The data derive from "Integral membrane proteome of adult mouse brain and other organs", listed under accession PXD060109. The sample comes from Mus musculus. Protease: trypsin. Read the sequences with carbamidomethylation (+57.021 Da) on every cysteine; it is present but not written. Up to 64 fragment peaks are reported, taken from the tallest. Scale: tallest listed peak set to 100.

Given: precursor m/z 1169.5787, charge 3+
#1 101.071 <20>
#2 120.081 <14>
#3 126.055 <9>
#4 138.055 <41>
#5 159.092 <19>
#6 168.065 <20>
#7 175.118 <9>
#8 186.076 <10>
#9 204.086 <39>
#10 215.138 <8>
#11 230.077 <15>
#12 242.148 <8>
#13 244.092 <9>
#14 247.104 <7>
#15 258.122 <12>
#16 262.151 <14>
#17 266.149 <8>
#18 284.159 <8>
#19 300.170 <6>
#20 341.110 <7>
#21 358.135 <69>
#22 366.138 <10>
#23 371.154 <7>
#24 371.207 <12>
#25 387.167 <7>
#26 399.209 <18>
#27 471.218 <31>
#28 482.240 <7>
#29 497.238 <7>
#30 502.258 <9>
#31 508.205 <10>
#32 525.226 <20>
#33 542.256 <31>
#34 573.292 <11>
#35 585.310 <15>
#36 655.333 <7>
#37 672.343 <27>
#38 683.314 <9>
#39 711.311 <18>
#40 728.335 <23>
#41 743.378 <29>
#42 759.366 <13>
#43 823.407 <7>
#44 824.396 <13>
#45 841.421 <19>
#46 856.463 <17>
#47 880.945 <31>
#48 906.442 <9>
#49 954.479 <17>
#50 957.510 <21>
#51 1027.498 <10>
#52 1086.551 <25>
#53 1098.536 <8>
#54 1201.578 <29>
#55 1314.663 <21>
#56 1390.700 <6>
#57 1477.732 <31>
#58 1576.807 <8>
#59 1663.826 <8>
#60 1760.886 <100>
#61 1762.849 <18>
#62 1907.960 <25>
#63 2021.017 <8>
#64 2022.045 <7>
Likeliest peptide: NDQLAWLWAESTALFPSVYLDETLASSVHSR 0.99
Modifications: none; Calculated mass: 3505.7154 Da; Matched intensity: 77%; Bonds covered: 25 of 30; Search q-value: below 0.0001; Source protein: Hyaluronidase-2 (Hyal2, O35632); Observed mass: 3505.714 Da
Ion assignments: y16 = 1760.886; b3 = 358.135; b5 = 542.256; y13 = 1477.732; y16 2+ = 880.945; b4 = 471.218; y11 = 1201.578; y7 = 743.378; y6 = 672.343; y10 = 1086.551; y17 = 1907.960; b6 = 728.335; y12 = 1314.663; y9 = 957.510; imm(Q) = 101.071; b5-NH3 = 525.226; b7 = 841.421; imm(W) = 159.092; y3 = 399.209; b6-NH3 = 711.311; y17 2+ = 954.479; y8 = 856.463; y5 = 585.310; b2 = 230.077; y2 = 262.151; imm(F) = 120.081; b7-NH3 = 824.396; internal AW = 258.122; internal LAW = 371.207; b8 = 1027.498; internal DQ = 244.092; y1 = 175.118; y14 = 1576.807; internal PSV-H2O = 266.149; y15 = 1663.826; internal PSV = 284.159; b9 = 1098.536; internal TL = 215.138; internal QL = 242.148; y18 = 2021.017; b3-NH3 = 341.110; b7-H2O = 823.407; internal WAE = 387.167; internal WL = 300.170